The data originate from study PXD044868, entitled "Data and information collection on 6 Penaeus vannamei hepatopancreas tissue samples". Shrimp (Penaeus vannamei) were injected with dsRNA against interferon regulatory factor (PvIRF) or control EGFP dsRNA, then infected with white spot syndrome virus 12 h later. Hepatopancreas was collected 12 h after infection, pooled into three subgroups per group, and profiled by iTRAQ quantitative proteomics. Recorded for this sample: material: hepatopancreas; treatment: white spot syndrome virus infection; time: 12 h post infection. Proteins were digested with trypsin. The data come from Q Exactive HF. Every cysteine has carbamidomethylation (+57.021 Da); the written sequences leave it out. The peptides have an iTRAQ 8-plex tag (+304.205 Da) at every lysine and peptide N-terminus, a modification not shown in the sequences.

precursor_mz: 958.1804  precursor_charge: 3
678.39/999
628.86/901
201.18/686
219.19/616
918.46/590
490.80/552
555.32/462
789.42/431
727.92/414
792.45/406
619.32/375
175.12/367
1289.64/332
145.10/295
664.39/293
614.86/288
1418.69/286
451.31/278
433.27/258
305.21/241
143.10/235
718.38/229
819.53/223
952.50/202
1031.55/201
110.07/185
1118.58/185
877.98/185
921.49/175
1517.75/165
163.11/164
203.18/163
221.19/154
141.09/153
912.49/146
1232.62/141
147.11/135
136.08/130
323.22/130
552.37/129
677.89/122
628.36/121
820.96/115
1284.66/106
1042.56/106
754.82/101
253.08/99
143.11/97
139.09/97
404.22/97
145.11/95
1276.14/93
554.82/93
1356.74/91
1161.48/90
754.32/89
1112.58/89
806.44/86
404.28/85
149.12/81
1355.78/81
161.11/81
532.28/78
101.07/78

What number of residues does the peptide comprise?
21 amino acid residues.

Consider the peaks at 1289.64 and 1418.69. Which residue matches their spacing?
A residue mass of 129.04, that of glutamate (E), matches the observed gap of 129.05.

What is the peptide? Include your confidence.
QKDEFVVEGNSIEAVSQSAAR
Confidence in the match: confident

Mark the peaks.
175.12: y(1)+, 404.22: y(4)+, 532.28: y(5)+, 619.32: y(6)+, 718.38: y(7)+, 789.42: y(8)+, 918.46: y(9)+, 1031.55: y(10)+, 1118.58: y(11)+, 1232.62: y(12)+, 1289.64: y(13)+, 1418.69: y(14)+, 1517.75: y(15)+, 433.27: b(1)+, 490.80: b(3)++, 555.32: b(4)++, 628.86: b(5)++, 1355.78: b(6)+, 678.39: b(6)++, 727.92: b(7)++, 792.45: b(8)++, 820.96: b(9)++, 877.98: b(10)++, 921.49: b(11)++, 1042.56: b(13)++, 912.49: b(11)-H2O++, 952.50: prec-NH3+++, 101.07: imm. Q

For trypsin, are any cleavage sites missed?
Count: 1. Location: after K2.

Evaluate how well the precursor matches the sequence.
That is an error of +0.2 ppm, since the calculated m/z is 958.1802.